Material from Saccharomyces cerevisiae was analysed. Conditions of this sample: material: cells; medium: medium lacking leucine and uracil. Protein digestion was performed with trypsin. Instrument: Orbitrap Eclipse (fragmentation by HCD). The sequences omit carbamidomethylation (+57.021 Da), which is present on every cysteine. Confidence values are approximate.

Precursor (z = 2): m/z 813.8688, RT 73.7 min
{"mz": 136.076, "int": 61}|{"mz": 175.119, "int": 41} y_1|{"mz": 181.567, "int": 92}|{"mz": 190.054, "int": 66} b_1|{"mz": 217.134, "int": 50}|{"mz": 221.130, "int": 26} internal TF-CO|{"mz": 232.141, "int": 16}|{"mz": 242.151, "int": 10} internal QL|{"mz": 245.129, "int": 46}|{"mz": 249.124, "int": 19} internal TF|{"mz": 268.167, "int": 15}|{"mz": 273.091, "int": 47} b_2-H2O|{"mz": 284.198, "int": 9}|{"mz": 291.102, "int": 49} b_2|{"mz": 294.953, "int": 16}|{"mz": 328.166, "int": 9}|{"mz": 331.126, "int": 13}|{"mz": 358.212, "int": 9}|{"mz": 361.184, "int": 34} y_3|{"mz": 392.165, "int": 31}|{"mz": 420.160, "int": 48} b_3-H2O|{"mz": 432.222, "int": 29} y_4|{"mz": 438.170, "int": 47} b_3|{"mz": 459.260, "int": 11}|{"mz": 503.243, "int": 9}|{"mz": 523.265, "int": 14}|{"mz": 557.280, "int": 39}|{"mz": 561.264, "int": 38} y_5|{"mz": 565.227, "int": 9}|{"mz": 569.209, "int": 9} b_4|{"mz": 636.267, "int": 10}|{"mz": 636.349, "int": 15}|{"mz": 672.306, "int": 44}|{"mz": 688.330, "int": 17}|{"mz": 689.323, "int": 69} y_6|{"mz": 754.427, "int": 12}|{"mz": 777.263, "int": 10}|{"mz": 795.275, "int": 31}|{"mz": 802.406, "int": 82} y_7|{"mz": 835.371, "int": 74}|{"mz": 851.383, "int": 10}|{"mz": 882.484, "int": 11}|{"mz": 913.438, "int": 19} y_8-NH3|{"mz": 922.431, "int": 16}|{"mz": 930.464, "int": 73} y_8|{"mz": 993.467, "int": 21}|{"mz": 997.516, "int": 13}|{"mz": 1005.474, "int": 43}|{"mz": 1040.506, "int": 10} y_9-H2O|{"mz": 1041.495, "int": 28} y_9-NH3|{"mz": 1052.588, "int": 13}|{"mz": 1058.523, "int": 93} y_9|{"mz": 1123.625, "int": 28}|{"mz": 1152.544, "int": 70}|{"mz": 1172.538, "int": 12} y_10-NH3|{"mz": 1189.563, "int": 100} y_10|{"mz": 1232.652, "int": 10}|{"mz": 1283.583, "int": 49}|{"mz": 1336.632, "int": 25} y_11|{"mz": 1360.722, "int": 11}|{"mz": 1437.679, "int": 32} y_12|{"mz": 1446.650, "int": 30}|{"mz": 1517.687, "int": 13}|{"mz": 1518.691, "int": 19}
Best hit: (ac)-M(ox)TFMQQLQEAGER
Probability: 99%
Elemental formula: C67H107N19O24S2 | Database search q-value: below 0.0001 | Species: Saccharomyces cerevisiae | Neutral mass: 1625.723 Da